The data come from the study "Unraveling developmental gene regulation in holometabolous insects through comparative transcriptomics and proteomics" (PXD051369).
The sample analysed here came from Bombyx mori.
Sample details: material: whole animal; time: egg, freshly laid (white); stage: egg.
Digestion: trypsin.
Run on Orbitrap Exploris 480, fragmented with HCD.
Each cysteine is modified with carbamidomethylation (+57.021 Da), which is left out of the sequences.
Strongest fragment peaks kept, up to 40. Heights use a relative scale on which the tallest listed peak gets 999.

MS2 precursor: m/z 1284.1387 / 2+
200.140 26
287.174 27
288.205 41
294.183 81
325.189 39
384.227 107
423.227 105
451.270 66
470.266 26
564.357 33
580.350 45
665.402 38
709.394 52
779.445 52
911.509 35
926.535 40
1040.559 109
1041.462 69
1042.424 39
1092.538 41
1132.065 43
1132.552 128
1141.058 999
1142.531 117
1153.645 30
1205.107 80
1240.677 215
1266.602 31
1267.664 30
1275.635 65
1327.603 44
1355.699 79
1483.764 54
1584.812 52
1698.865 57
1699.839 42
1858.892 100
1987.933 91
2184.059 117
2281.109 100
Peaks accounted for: y2 +LR at 288.205, y3 +Y at 451.270, y4 +L at 564.357, y5 +T at 665.402, y6 +N at 779.445, y8 +NF at 1040.559, y9 +I at 1153.645, y10 +S at 1240.677, y11 +D at 1355.699, y12 +Q at 1483.764, y13 +T at 1584.812, y14 +N at 1698.865, y15 +C at 1858.892, y16 +E at 1987.933, y18 +PV at 2184.059, y18(2+) at 1092.538, y19 +P at 2281.109, y19(2+) at 1141.058, y20(2+) +K at 1205.107, b3 +SAK at 287.174, b4 +P at 384.227, b6 +PV at 580.350, b7 +E at 709.394, b12 at 1327.603, y19-17(2+) at 1132.552, precursor-17(2+) at 1275.635, int. AK at 200.140, int. PPV at 294.183, int. PPVE at 423.227
Top hit: SAKPPVECNTQDSINFNTLYLR
Chance of being right: 99%
Matched intensity: 86% | Backbone bonds with an ion: 17 of 21 | Source protein: Protein sleepless (A0A8R1WQX7) | Position in protein: 89-110 | Neutral mass: 2566.263 Da | Order not fixed by the main ion series: S1-A2, P5-V6, N15-F16, L21-R22